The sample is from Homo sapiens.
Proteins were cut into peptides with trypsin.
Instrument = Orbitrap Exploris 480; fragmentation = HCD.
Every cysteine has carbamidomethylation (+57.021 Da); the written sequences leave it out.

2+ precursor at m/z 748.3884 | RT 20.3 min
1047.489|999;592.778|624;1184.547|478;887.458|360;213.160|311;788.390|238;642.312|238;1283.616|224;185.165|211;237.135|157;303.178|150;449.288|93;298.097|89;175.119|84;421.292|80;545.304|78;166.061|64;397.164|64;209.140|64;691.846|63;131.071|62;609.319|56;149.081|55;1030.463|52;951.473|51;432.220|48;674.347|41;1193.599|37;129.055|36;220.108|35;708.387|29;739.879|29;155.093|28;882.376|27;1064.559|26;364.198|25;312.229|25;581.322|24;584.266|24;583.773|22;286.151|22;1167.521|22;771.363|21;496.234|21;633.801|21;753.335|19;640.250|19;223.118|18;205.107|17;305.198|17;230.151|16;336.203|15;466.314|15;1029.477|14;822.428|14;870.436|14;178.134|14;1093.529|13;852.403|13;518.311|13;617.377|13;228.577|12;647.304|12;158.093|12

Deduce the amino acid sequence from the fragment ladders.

The precursor m/z of 748.3884 at charge 2+ translates to a neutral mass of 1494.762 Da.

y series, read from the C-terminus, beginning at water plus a proton (19.018):
y1 175.119: +156.101 = R
y2 303.178: +128.059 = Q
y3 432.220: +129.042 = E
y4 545.304: +113.084 = L/I
y5 674.347: +129.043 = E
y6 788.390: +114.043 = N
y7 887.458: +99.068 = V
y8 1047.489: +160.031 = C(+57.02)
y9 1184.547: +137.058 = H
y10 1283.616: +99.069 = V
Mass difference, last y ion to MH+: 212.15 = a gap that could be L/I + V

b series, N-terminal residue first, counted from a proton (1.007):
b2 213.160: +212.153 = a gap that could be L/I + V
b3 312.229: +99.069 = V
b4 449.288: +137.059 = H
b5 609.319: +160.031 = C(+57.02)
b6 708.387: +99.068 = V
b7 822.428: +114.041 = N
b8 951.473: +129.045 = E
b9 1064.559: +113.086 = L/I
b10 1193.599: +129.040 = E
MH+ minus water minus the last b ion: 284.16 = a gap that could be Q + R

Reading, N- to C-terminus: <gap 212.153>VHCVNELEQR (unresolved stretches are given as masses). L stands for leucine or isoleucine, which have the same mass.

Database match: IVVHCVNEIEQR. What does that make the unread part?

212.153 = IV (calculated 212.152)
Its calculated mass is 1494.761 Da, and the precursor gives 1494.762.

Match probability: 0.99
Marked peaks: 158.09 (y1-NH3) | 175.12 (y1) | 185.17 (a2) | 209.14 (internal VH-CO) | 213.16 (b2) | 237.14 (internal VH) | 286.15 (y2-NH3) | 298.10 (internal HC) | 303.18 (y2) | 312.23 (b3) | 336.20 (internal VVH) | 397.16 (internal VHC) | 421.29 (a4) | 432.22 (y3) | 449.29 (b4) | 496.23 (internal VVHC) | 545.30 (y4) | 581.32 (a5) | 583.77 (y9-H2O++) | 584.27 (y9-NH3++) | 592.78 (y9++) | 609.32 (b5) | 633.80 (y10-NH3++) | 642.31 (y10++) | 674.35 (y5) | 691.85 (y11++) | 708.39 (b6) | 739.88 (precursor-NH3++) | 771.36 (y6-NH3) | 788.39 (y6) | 822.43 (b7) | 870.44 (y7-NH3) | 887.46 (y7) | 951.47 (b8) | 1029.48 (y8-H2O) | 1030.46 (y8-NH3) | 1047.49 (y8) | 1064.56 (b9) | 1167.52 (y9-NH3) | 1184.55 (y9) | 1193.60 (b10) | 1283.62 (y10)